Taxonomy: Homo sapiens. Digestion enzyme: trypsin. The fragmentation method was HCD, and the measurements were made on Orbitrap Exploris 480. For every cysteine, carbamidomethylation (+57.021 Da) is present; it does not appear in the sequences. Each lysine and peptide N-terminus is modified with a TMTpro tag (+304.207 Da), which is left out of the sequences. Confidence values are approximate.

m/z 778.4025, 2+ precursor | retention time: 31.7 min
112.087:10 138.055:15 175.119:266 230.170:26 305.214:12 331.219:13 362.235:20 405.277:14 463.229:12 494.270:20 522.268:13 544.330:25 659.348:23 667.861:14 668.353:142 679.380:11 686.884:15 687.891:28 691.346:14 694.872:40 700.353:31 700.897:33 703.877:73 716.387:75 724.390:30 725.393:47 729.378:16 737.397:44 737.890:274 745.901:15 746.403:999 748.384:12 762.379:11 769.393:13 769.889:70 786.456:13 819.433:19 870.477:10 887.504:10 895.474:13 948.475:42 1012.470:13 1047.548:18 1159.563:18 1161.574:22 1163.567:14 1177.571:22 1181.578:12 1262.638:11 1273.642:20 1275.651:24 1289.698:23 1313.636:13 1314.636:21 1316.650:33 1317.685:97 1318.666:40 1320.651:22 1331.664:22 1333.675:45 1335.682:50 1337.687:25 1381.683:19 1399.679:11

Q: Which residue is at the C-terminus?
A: Arginine, i.e. R.

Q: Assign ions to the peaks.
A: 175.119 [y1 +R], 331.219 [y2 +R], 544.330 [y4 +VN], 786.456 [y6 +LE], 887.504 [y7 +T], 362.235 [b1 +G], 522.268 [b2 +C], 1012.470 [b6], 1381.683 [b9 +VNR], 691.346 [b9(2+)], 870.477 [y7-NH3], 819.433 [b5-CH4SO], 948.475 [b6-CH4SO], 1047.548 [b7-CH4SO], 1317.685 [b9-CH4SO], 494.270 [a2], 746.403 [parent-CH4SO(2+)], 769.393 [parent-H2O(2+)], 769.889 [parent-NH3(2+)], 112.087 [imm R-NH3], 305.214 [whole tag]

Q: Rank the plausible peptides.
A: GCM(ox)TLEVNRR
Reliability: almost certain

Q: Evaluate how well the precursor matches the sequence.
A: The m/z calculates to 778.4038, so the error is -1.7 ppm.

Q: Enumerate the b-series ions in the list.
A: b1, b2, b6 and b9.